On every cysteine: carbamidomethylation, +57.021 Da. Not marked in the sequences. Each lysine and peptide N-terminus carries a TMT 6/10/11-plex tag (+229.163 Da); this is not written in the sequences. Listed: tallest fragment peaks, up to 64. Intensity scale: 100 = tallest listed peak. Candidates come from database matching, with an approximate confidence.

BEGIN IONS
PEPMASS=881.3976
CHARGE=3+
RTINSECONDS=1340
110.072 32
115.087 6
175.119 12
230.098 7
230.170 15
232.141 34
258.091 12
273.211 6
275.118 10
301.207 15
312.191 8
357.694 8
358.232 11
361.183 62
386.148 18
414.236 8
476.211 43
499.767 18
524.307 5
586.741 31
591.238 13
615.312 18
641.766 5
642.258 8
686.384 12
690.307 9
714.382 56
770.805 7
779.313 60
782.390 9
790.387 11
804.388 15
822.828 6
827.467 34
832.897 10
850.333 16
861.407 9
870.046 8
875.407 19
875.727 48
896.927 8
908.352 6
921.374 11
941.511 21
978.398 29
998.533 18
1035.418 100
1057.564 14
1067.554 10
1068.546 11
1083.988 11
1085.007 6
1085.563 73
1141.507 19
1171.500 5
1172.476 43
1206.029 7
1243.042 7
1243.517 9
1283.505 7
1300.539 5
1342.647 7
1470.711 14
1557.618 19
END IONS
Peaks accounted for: 175.119 y1 +R, 232.141 y2 +G, 361.183 y3 +E, 476.211 y4 +D, 591.238 y5 +D, 690.307 y6 +V, 850.333 y7 +C, 921.374 y8 +A, 978.398 y9 +G, 1035.418 y10 +G, 1172.476 y11 +H, 586.741 y11++, 1300.539 y12 +Q, 1557.618 y14 +PC, 779.313 y14++, 822.828 y15++ +S, 908.352 y17++ +NG, 1171.500 y22++, 301.207 b1 +A, 358.232 b2 +G, 615.312 b4 +PC, 714.382 b5 +V, 827.467 b6 +I, 941.511 b7 +N, 998.533 b8 +G, 1085.563 b9 +S, 1342.647 b11 +PC, 1470.711 b12 +Q, 804.388 b13++ +H, 832.897 b14++ +G, 861.407 b15++ +G, 896.927 b16++ +A, 1083.988 b19++ +CVD, 1141.507 b20++ +D, 1206.029 b21++ +E, 230.098 y4-NH3++, 1283.505 y12-NH3, 641.766 y12-H2O++, 642.258 y12-NH3++, 770.805 y14-NH3++, 1067.554 b9-H2O, 1068.546 b9-NH3, 273.211 a1, 686.384 a5, 1057.564 a9, 875.727 parent-NH3+++, 258.091 int(PC), 386.148 int(PCQ), 110.072 H immonium, 230.170 tag ion
Top hit: AGPCVINGSPCQHGGACVDDEGR (99%)
Modifications: only the fixed ones; Chemical formula: C102[13C]4H169N34[15N]O38S3; Calculated mass: 2641.1634 Da; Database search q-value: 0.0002; From protein: Protein delta homolog 1 (Dlk1, O70534); Protein's organism: Rattus norvegicus; Residues whose order the peaks leave open: P3-C4, P10-C11

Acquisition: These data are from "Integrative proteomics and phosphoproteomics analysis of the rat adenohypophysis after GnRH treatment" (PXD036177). Biological source: Rattus norvegicus. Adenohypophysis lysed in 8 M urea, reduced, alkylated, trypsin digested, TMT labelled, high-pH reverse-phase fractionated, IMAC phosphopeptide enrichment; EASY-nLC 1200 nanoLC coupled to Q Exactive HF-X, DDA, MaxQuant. Proteins were digested with trypsin. The technique used to fragment the peptides was HCD.